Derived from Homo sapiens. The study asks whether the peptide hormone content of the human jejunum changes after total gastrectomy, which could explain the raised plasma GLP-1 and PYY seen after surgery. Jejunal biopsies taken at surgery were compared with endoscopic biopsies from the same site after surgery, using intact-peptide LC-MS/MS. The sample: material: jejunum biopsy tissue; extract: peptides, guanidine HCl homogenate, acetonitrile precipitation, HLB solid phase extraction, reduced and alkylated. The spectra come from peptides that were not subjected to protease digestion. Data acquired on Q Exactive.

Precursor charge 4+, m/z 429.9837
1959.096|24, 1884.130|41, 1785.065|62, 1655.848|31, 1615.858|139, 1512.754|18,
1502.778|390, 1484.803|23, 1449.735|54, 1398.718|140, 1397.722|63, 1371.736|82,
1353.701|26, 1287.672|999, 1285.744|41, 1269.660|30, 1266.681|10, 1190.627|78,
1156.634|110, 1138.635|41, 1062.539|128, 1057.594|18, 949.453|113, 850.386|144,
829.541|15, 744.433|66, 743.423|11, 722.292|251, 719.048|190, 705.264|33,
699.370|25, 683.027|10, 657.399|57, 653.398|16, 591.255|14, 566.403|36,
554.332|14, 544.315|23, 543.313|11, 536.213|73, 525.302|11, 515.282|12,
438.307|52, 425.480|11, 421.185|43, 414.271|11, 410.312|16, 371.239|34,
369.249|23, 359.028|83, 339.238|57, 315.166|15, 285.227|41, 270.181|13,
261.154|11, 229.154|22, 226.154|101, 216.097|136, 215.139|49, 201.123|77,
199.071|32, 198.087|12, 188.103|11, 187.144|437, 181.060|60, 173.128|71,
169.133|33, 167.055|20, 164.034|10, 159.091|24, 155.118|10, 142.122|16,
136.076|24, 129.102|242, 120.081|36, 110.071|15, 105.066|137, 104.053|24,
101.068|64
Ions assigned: 421.19 = y3 +RDM | 536.21 = y4 +D | 722.29 = y5 +W | 850.39 = y6 +K | 949.45 = y7 +V | 1062.54 = y8 +I | 1190.63 = y9 +K | 1502.78 = y12 +SQP | 1615.86 = y13 +L | 215.14 = b2 +TL | 705.26 = y5-NH3 | 1397.72 = y11-H2O | 1398.72 = y11-NH3 | 699.37 = y11-H2O(2+) | 187.14 = a2 | 425.48 = parent-H2O(4+) | 173.13 = internal-LS-CO | 188.10 = internal-SQ-CO | 198.09 = internal-SQ-H2O | 201.12 = internal-LS | 216.10 = internal-SQ | 226.15 = internal-PK | 339.24 = internal-PKI | 438.31 = internal-PKIV | 566.40 = internal-PKIVK | 104.05 = M immonium | 159.09 = W immonium
Peptide candidates:
1. TLSQPKIVKWDRDM (0.99)
Modified residues: none; Precursor error: +1.6 ppm; Explained intensity: 47%; Bond coverage: 9 of 13; Precursor neutral mass: 1715.906 Da